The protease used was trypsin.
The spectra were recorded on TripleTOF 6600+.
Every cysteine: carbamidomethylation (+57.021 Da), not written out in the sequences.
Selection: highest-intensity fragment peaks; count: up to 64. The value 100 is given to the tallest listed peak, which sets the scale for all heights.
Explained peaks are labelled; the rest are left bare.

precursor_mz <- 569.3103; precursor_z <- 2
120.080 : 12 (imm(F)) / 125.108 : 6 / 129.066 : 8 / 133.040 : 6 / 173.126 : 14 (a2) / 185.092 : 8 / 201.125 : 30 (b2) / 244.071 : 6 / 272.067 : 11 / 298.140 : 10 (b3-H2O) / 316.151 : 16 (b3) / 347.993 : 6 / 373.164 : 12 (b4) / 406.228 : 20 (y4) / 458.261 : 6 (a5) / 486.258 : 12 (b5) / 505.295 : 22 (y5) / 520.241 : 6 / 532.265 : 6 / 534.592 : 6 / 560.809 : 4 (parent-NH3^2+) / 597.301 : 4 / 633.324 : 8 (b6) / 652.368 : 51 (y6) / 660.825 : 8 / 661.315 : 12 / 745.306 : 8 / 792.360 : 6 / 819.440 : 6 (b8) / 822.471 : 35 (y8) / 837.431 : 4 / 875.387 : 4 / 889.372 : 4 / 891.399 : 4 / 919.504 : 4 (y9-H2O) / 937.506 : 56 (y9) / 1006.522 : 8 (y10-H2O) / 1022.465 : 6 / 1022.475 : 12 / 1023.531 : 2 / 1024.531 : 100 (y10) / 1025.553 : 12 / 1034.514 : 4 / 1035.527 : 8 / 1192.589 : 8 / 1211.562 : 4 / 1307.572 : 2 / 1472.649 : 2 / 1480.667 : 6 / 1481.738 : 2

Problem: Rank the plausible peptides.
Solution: LSDGLFVSTAK
ID confidence: 99%
Not ruled out: none

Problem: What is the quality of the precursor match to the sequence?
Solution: theoretical_mz=569.3111; error=-1.5 ppm.

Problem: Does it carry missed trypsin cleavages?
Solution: No.